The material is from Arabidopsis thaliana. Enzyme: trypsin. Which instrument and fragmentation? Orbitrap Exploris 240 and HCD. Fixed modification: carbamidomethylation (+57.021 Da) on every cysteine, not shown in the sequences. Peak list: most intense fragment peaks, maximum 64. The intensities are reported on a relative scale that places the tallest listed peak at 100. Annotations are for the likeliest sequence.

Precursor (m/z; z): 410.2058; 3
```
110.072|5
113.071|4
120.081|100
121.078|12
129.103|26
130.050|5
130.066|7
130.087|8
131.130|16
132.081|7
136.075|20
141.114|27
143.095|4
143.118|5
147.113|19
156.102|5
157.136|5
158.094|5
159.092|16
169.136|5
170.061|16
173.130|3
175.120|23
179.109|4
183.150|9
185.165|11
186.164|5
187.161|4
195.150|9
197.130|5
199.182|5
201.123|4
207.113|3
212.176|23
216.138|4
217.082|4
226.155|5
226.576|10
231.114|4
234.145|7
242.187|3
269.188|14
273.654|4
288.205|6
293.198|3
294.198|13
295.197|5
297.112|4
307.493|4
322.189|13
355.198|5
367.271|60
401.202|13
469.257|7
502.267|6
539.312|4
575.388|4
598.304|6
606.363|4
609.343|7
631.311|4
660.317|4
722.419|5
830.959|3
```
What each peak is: 120.081 = Imm-F, 158.094 = y1-17, 175.120 = y1, 226.155 = b2, 322.189 = y2, 355.198 = b3, 469.257 = y3, 502.267 = b4, 598.304 = y4, 631.311 = b5
Best match: KPEFEEFFR [confident, 99%]
Mods: none
Chemical formula: C59H81N13O16
Calculated mass: 1227.5924 Da
Error: +2.6 ppm
Bonds covered: 7 of 8
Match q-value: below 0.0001
Observed mass: 1227.596 Da